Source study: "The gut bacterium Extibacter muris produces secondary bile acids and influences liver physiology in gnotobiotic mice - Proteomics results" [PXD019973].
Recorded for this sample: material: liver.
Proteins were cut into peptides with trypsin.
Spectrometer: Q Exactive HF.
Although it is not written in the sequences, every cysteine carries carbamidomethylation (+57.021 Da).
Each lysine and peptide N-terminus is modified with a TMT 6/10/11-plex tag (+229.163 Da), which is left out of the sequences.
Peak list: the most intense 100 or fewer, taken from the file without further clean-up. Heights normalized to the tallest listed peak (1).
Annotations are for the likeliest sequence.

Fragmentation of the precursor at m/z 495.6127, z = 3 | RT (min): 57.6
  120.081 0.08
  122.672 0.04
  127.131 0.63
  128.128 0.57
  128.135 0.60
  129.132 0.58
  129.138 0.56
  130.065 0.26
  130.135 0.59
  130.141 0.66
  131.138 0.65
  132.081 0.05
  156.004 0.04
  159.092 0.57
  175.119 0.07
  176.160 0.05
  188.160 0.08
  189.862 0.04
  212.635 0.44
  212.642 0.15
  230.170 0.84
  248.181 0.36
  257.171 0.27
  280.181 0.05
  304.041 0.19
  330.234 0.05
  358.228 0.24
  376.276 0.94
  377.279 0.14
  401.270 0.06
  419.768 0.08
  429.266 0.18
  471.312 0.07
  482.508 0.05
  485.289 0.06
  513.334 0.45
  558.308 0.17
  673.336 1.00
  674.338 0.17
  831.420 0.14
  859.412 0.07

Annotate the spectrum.
ion	m/z
y1	376.276
y2	513.334
y2++	257.171
b1	358.228
b2	429.266
b3	558.308
b4	673.336
b5	859.412
a1	330.234
a2	401.270
a5	831.420
imm W	159.092
intact tag	230.170
tag reporter	127.131
tag reporter	128.128
tag reporter	128.135
tag reporter	129.132
tag reporter	129.138
tag reporter	130.135
tag reporter	130.141
tag reporter	131.138
y1 isotope	377.279
b4 isotope	674.338

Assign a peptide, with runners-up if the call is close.
QAEDWLHK - 99%

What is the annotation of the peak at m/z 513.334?
Ion y2 is the peak at m/z 513.334: the last 2 residues (HK), charge 1+.

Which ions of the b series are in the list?
b1, b2, b3, b4 and b5.